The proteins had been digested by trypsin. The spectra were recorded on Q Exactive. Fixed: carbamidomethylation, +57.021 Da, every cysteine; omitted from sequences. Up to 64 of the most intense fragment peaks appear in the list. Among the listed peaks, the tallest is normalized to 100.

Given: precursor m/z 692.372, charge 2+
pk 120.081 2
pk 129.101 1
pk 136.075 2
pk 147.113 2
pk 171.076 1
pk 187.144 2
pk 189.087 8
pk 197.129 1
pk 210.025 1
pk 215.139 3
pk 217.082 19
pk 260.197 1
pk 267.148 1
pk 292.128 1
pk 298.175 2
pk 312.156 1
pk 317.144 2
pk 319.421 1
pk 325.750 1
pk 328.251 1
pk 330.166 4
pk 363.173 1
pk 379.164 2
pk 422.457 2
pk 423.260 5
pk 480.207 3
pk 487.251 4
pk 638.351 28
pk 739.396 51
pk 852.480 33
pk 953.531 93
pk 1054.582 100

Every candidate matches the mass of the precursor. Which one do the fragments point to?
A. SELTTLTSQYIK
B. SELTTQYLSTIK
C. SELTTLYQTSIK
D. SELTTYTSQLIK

A, i.e. SELTTLTSQYIK.

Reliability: very strong
Annotated peaks:
| m/z | ion |
|---|---|
| 129.101 | y1-H2O |
| 136.075 | immonium Y |
| 147.113 | y1 |
| 187.144 | internal LT-CO |
| 189.087 | a2 |
| 197.129 | internal LT-H2O |
| 215.139 | internal LT |
| 217.082 | b2 |
| 260.197 | y2 |
| 292.128 | internal QY |
| 312.156 | b3-H2O |
| 317.144 | internal TSQ |
| 330.166 | b3 |
| 379.164 | internal SQY |
| 423.260 | y3 |
| 480.207 | internal TSQY |
| 638.351 | y5 |
| 739.396 | y6 |
| 852.480 | y7 |
| 953.531 | y8 |
| 1054.582 | y9 |